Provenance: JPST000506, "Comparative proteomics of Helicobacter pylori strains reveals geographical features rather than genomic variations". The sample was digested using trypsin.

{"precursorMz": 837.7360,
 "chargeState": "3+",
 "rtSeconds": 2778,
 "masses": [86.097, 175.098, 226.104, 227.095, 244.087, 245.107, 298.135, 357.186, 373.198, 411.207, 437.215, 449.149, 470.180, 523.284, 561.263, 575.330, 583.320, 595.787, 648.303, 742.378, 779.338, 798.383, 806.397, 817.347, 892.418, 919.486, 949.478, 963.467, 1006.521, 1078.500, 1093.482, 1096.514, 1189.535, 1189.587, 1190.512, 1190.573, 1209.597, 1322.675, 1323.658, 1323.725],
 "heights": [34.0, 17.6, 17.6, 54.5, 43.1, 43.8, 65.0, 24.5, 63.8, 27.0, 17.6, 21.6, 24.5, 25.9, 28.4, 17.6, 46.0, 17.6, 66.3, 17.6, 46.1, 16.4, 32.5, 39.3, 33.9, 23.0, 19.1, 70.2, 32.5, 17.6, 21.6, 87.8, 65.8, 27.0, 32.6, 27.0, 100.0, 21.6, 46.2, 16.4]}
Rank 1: KVLC(+57.02)DFDAFLLPEALMSGMPEK
Match probability: 0.90
Monoisotopic mass: 2510.2259 Da
Precursor mass error: -15.8 ppm
Intensity explained: 35%
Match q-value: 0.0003
Species: Helicobacter pylori
Residues the ladder does not order: K1-F9, P12-E13, G18-K22
Matched peaks:
1209.597: b10
1096.514: b9
963.467: y9
648.303: y6
779.338: y7
86.097: imm L/I
892.418: y8
561.263: y5
1322.675: b11
1078.500: b9-H2O